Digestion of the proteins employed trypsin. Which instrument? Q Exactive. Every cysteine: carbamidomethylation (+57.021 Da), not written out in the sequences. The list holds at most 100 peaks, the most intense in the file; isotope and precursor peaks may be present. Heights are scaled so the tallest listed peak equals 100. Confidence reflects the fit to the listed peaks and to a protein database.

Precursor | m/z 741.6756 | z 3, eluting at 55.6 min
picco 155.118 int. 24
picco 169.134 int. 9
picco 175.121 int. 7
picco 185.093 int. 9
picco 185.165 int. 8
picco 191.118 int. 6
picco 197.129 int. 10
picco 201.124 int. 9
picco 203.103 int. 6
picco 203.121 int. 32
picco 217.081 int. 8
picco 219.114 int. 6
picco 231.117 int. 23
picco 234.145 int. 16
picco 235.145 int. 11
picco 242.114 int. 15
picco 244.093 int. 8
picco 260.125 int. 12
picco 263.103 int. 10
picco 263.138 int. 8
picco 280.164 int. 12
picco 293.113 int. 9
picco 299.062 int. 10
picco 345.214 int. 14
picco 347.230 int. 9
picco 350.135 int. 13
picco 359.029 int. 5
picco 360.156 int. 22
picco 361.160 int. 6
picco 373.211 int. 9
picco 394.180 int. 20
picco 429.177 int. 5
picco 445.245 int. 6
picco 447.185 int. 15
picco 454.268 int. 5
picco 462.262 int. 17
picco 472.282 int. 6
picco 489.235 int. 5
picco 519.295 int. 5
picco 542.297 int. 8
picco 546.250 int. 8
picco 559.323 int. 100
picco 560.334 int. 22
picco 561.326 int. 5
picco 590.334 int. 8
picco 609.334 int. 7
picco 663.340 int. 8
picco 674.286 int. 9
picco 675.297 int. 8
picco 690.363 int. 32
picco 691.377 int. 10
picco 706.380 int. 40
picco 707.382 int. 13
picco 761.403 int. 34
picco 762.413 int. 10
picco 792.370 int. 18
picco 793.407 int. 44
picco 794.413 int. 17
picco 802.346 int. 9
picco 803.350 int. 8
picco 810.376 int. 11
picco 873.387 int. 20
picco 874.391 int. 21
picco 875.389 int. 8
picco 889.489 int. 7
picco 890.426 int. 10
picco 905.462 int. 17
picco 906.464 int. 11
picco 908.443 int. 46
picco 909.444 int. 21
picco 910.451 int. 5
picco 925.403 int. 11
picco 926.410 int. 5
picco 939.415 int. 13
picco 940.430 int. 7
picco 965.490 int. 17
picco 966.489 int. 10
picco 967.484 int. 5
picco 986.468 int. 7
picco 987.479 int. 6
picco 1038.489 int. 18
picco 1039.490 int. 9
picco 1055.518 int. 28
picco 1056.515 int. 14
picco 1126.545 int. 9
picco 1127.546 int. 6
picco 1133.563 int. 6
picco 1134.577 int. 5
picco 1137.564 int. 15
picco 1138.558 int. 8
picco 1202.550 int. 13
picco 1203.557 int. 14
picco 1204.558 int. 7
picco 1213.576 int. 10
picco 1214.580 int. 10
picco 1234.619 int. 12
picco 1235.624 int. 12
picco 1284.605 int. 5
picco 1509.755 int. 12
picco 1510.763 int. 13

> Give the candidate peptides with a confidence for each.
VMYVTSEEASAFDSPFDISK, probability 99%

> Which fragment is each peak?
203.121 a2+
231.117 b2+
234.145 y2+
347.230 y3+
350.135 FDS internal
360.156 PFD internal
361.160 PFD internal isotope
394.180 b3+
447.185 FDSP internal
462.262 y4+
706.380 y6+
707.382 y6+ isotope
792.370 b7-H2O+
793.407 y7+
794.413 y7+ isotope
810.376 b7+
890.426 y8-H2O+
908.443 y8+
909.444 y8+ isotope
910.451 y8+ 2nd isotope
939.415 b8+
1038.489 y9-NH3+
1039.490 y9-NH3+ isotope
1126.545 y10+
1127.546 y10+ isotope
1213.576 y11+
1214.580 y11+ isotope
1284.605 y12+

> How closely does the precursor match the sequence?
The theoretical m/z is 741.6769, which gives an error of -1.8 ppm.

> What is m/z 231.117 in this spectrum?
It is b2+ at m/z 231.117: the first 2 residues (VM), charge 1+.

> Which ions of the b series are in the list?
b2, b3, b7 and b8.